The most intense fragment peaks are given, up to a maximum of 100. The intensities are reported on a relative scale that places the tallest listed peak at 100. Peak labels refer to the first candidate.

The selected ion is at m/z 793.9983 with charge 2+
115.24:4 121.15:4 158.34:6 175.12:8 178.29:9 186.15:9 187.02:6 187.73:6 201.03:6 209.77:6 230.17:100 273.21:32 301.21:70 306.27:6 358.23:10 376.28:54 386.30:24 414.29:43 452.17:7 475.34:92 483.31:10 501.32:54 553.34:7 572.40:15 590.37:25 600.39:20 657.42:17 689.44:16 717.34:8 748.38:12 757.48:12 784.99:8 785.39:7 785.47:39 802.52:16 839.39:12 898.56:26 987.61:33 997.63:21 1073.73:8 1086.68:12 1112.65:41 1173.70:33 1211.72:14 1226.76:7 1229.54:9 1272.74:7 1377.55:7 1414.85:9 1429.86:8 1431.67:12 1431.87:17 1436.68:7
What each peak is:
376.28: y1 +K(+229.16)
475.34: y2 +V
590.37: y3 +D
689.44: y4 +V
802.52: y5 +L
987.61: y7 +GQ
1086.68: y8 +V
1173.70: y9 +S
301.21: b1 +(+229.16)-A
414.29: b2 +I
501.32: b3 +S
600.39: b4 +V
657.42: b5 +G
785.47: b6 +Q
898.56: b7 +L
997.63: b8 +V
1112.65: b9 +D
1211.72: b10 +V
483.31: b3-H2O
273.21: a1
386.30: a2
572.40: a4
757.48: a6
784.99: p-H2O^2
230.17: intact tag
First choice: (+229.16)-AISVGQLVDVK(+229.16)
Confidence in the match: 99%
Modifications: a TMT 6/10/11-plex tag on the N-terminus and a TMT 6/10/11-plex tag on K11 | Formula: C66[13C]8H129N15[15N]2O20 | Explained intensity: 79% | Cleavages seen: 10 of 10 | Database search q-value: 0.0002 | Species: Canis lupus

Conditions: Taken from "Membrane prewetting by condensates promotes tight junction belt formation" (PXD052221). The biological material was derived from Canis lupus familiaris. Recorded for this sample: strain: MDCK-II. The protease here was trypsin. Instrument | Orbitrap Fusion Lumos.